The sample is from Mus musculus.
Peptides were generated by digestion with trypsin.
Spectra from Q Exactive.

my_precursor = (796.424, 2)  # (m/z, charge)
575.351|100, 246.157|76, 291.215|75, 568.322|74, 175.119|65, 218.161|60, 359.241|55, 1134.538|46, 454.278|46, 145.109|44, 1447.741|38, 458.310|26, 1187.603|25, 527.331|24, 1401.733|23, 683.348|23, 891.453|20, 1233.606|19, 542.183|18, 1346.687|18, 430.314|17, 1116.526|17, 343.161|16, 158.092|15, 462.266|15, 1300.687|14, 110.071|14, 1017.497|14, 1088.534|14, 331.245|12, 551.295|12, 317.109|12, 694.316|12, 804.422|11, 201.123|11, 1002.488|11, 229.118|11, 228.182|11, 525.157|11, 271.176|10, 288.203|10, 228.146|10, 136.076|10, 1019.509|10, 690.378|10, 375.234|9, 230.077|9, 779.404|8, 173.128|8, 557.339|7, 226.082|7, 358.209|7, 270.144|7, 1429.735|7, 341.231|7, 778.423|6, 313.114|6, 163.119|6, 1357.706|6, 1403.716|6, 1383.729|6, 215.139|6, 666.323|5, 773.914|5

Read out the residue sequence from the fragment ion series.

The uncharged mass of the precursor at m/z 796.424 (2+) is 1590.833 Da.

y ions: C-terminus first, starting mass water plus a proton (19.018):
y1 175.119: +156.101 = R
y2 288.203: +113.084 = L/I
y3 375.234: +87.031 = S
y4 462.266: +87.032 = S
y5 575.351: +113.085 = L/I
y6 690.378: +115.027 = D
y7 804.422: +114.044 = N
y8 891.453: +87.031 = S
y9 1019.509: +128.056 = Q
y10 1134.538: +115.029 = perhaps D
y11 1233.606: +99.068 = V
y12 1346.687: +113.081 = L/I
Last y -> MH+ (whole peptide): 245.15 = T with the terminal +144.10

b ladder from the N-terminus, baseline proton = 1.007:
b1 246.157: +245.150 = T with the terminal +144.10
b2 359.241: +113.084 = L/I
b3 458.310: +99.069 = V
b? 1017.497: +559.187 = a gap (residues unknown)

Reading, N- to C-terminus: (itraq4)-TLV<115.029>QSNDLSSLR (unresolved stretches are given as masses). L = Leu or Ile.

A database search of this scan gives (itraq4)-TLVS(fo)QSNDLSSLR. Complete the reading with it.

115.029 Da is S(fo), whose residues add up to 115.027.
The peptide's calculated mass is 1590.833 Da.

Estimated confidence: 90%
Fragment matches: 145.109 cleaved tag; 158.092 y(1)-NH3; 173.128 LS-CO internal; 175.119 y(1); 201.123 LS internal; 218.161 a(1); 229.118 DL internal; 230.077 ND internal; 246.157 b(1); 271.176 y(2)-NH3; 288.203 y(2); 317.109 SND internal; 331.245 a(2); 341.231 b(2)-H2O; 343.161 VS(fo)Q internal; 358.209 y(3)-NH3; 359.241 b(2); 375.234 y(3); 430.314 a(3); 458.310 b(3); 462.266 y(4); 557.339 y(5)-H2O; 575.351 y(5); 690.378 y(6); 804.422 y(7); 891.453 y(8); 1002.488 y(9)-NH3; 1017.497 b(8); 1019.509 y(9); 1116.526 y(10)-H2O; 1134.538 y(10); 1233.606 y(11); 1346.687 y(12)